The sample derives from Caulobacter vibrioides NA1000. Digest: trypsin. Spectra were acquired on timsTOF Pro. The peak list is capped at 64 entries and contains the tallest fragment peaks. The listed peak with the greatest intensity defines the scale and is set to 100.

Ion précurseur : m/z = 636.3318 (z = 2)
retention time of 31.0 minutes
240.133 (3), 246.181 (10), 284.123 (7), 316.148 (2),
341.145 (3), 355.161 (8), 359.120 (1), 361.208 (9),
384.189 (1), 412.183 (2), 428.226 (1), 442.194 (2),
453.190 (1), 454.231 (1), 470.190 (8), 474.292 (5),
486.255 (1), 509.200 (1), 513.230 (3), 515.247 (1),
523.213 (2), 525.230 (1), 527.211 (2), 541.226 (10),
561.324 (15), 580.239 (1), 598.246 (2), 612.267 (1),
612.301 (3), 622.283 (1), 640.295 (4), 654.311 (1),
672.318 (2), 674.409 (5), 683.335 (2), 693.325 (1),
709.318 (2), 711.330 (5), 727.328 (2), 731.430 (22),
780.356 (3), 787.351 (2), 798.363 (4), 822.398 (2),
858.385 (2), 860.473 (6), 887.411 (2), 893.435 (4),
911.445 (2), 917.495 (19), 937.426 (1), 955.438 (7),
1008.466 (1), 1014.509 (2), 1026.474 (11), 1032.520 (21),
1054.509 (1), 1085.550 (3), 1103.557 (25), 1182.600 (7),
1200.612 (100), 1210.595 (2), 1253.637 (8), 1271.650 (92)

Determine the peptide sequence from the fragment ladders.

Precursor (2+) at m/z 636.3318: neutral mass 1270.649 Da.

y series (read from the C-terminus; start 19.018, water plus a proton):
y2 246.181: +227.163 = possibly K + V
y3 361.208: +115.027 = D
y4 474.292: +113.084 = L/I
y5 561.324: +87.032 = S
y6 674.409: +113.085 = L/I
y7 731.430: +57.021 = G
y8 860.473: +129.043 = E
y9 917.495: +57.022 = G
y10 1032.520: +115.025 = D
y11 1103.557: +71.037 = A
y12 1200.612: +97.055 = P
Step from the final y ion to the whole peptide (MH+): 71.04 = A

The b-ion series, read from the N-terminus, with a start of 1.007 (one proton):
b 240.133: +239.126 = unidentified residues
b 355.161: +115.028 = D
b 412.183: +57.022 = G
b 541.226: +129.043 = E
b 598.246: +57.020 = G
b 711.330: +113.084 = L/I
b 798.363: +87.033 = S
b 911.445: +113.082 = L/I
b 1026.474: +115.029 = D
Mass difference, last b ion to MH+ minus H2O: 227.17 = possibly K + V

Result: APADGEGLSLD<227.163>, incomplete where a mass is shown. Read L as L or I.

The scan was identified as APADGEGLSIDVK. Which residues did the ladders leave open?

227.163 Da is VK, whose residues add up to 227.163.
Its calculated mass is 1270.640 Da, and the precursor gives 1270.649.

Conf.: 99%
Identified fragments: 1200.612 [y12] | 1271.650 [prec] | 1103.557 [y11] | 731.430 [y7] | 1032.520 [y10] | 917.495 [y9] | 561.324 [y5] | 1026.474 [b11] | 246.181 [y2] | 541.226 [b6] | 361.208 [y3] | 355.161 [b4] | 470.190 [int(PADGE)] | 1182.600 [y12-18] | 284.123 [int(PAD)] | 860.473 [y8] | 711.330 [b8] | 674.409 [y6] | 474.292 [y4] | 798.363 [b9] | 893.435 [b10-18] | 780.356 [b9-18] | 513.230 [a6] | 341.145 [int(PADG)] | 1085.550 [y11-18] | 240.133 [b3] | 316.148 [int(SID)] | 683.335 [a8] | 911.445 [b10] | 527.211 [int(PADGEG)] | 412.183 [b5] | 523.213 [b6-18] | 598.246 [b7] | 1014.509 [y10-18] | 693.325 [b8-18] | 1008.466 [b11-18] | 384.189 [a5] | 580.239 [b7-18] | 359.120 [int(DGEG)]